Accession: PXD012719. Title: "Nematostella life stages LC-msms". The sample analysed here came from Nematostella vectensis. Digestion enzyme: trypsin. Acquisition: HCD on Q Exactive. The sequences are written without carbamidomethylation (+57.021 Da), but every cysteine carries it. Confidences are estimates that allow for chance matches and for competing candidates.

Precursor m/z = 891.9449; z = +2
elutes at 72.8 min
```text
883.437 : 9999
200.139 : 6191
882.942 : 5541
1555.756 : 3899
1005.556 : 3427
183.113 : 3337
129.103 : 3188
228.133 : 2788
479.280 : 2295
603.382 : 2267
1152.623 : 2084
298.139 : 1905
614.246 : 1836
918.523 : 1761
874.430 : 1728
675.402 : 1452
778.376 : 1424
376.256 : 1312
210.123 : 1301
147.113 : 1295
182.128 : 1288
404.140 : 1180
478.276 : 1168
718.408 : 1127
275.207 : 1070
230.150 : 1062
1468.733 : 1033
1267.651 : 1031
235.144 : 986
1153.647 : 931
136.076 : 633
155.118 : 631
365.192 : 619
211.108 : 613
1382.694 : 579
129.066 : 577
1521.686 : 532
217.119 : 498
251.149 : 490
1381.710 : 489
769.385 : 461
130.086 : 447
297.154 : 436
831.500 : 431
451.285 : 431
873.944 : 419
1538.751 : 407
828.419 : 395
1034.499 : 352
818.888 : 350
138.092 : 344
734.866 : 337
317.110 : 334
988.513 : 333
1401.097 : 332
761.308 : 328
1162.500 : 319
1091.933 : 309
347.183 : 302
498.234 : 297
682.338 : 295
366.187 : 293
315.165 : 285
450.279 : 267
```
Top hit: QVSSNDFSSLDNLTKK (0.99)
Modified residues: none; Chemical formula: C75H123N21O29; Explained intensity: 72%; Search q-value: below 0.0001; Protein match: threonine--tRNA ligase (NEMVEDRAFT_v1g219591, A7SYN6); Organism: Nematostella vectensis; Precursor neutral mass: 1781.875 Da; Order taken from the database: Q1-V2, S4-N5, S9-L10, N12-L13
Marked peaks: parent-NH3(2+) = 883.437, a2 = 200.139, parent-H2O(2+) = 882.942, y14 = 1555.756, y9 = 1005.556, y1-H2O = 129.103, b2 = 228.133, y5 = 603.382, y10 = 1152.623, b3-NH3 = 298.139, b6-NH3 = 614.246, y8 = 918.523, y14(2+) = 778.376, y3 = 376.256, b2-H2O = 210.123, y1 = 147.113, int. SSND = 404.140, y6 = 718.408, y2 = 275.207, int. TK = 230.150, y13 = 1468.733, y11 = 1267.651, b2-NH3 = 211.108, y1-NH3 = 130.086, b3-H2O = 297.154, b15(2+) = 818.888, y13(2+) = 734.866, int. SND = 317.110, b7-NH3 = 761.308, b11-H2O = 1162.500, b5-H2O = 498.234, y12-H2O(2+) = 682.338, b3 = 315.165